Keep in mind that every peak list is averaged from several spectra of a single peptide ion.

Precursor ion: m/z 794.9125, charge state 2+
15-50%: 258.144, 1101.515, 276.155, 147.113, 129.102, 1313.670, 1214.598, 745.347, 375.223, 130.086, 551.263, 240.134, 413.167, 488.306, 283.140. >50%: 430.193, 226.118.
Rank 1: LSGRSEDQVELVEK 0.90
PTMs: none; Theoretical neutral mass: 1587.8104 Da; Taxon: Escherichia coli; Order not shown by the fragments: L1-G3, R4-D7, Q8-E10
Annotated peaks: 129.10 (y1-H2O), 130.09 (y1-NH3), 147.11 (y1), 240.13 (b3-H2O), 258.14 (b3), 276.16 (y2), 375.22 (y3), 488.31 (y4), 551.26 (b10 2+), 745.35 (b7), 1101.52 (b10), 1214.60 (b11), 1313.67 (b12)

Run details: This one is from Escherichia coli. Fragmentation technique: HCD.